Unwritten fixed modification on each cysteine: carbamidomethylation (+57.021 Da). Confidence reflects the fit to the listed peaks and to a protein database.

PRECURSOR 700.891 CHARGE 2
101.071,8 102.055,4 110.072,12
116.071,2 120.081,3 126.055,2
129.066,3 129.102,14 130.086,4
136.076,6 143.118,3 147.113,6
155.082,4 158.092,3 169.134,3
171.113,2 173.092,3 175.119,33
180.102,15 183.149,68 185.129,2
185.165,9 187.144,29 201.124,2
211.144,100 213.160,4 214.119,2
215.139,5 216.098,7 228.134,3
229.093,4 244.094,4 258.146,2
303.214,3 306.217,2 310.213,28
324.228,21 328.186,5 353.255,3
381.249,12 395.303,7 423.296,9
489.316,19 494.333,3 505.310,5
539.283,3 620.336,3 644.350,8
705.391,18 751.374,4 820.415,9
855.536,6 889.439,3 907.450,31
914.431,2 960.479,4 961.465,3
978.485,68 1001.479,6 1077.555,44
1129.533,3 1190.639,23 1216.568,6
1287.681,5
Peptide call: IPLVASDTDSVKR (almost certain, 99%)
PTMs: none | Formula: C60H105N17O21 | Monoisotopic mass: 1399.7671 Da | Backbone bonds with an ion: 10 of 12 | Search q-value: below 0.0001 | Source protein: Oligopeptide ABC transporter, oligopeptide-binding protein (L490_3203, A0ABR4RC59) | Observed mass: 1399.767 Da | Order not shown by the fragments: T8-D9, S10-V11
Interpreted peaks:
143.12 → int VA-CO
158.09 → y1-NH3
171.11 → int VA
175.12 → y1
183.15 → a2
185.17 → int LV-CO
211.14 → b2
213.16 → int LV
258.15 → int VAS
303.21 → y2
306.22 → b3-H2O
310.21 → int PLV
324.23 → b3
381.25 → int PLVA
395.30 → a4
423.30 → b4
489.32 → y4
494.33 → b5
539.28 → y10^2
644.35 → y12^2
705.39 → y6
820.42 → y7
889.44 → y8-H2O
907.45 → y8
960.48 → y9-H2O
961.47 → y9-NH3
978.49 → y9
1077.56 → y10
1190.64 → y11
1287.68 → y12
Further peaks fit a co-eluting peptide: TLNNETNVSQSYMDTTKR (3+), giving b2 215.14, y4 505.31, y5 620.34, y6 751.37, y8 1001.48, y9 1129.53, y10 1216.57

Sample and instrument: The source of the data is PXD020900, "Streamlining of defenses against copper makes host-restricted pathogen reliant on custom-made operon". Source organism: Bordetella bronchiseptica. The sample: material: cells; medium: Stainer-Scholte medium. Proteins were cut into peptides with trypsin. MS/MS acquired on Q Exactive.